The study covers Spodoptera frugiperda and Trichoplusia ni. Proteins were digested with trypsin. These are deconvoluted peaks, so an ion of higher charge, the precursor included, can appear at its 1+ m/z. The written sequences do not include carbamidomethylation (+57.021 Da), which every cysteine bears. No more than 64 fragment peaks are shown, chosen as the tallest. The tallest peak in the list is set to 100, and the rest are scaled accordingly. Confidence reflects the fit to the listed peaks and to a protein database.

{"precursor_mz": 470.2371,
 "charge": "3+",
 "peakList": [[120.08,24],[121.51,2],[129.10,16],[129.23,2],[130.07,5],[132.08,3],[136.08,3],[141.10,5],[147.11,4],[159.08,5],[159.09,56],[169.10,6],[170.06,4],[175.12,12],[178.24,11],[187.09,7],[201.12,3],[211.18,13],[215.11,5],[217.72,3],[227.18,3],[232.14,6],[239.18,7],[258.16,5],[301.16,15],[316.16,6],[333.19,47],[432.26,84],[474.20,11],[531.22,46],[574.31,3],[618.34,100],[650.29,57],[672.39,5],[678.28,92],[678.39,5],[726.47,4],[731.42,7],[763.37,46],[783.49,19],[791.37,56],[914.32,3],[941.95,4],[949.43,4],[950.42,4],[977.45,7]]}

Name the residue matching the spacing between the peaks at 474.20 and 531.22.
The residue mass of glycine (G) is 57.02, which matches the gap of 57.02.

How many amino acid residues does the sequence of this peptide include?
Number of residues: 12.

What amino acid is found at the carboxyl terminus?
It is arginine (R).

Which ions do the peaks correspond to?
175.12 y1, 232.14 y2, 333.19 y3, 432.26 y4, 618.34 y5, 731.42 y6, 474.20 b4, 531.22 b5, 678.28 b6, 791.37 b7, 977.45 b8, 215.11 y2-NH3, 316.16 y3-NH3, 301.16 y5-NH3²⁺, 650.29 a6, 763.37 a7, 159.08 int. TG, 201.12 int. VT, 120.08 immonium F, 159.09 immonium W

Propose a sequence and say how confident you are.
RDSDGFLWVTGR
Est. probability: 0.99

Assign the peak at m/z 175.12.
The ion observed at m/z 175.12 is y1. It represents the last residue (R), charge 1+.

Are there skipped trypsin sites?
1 left uncut: after R1.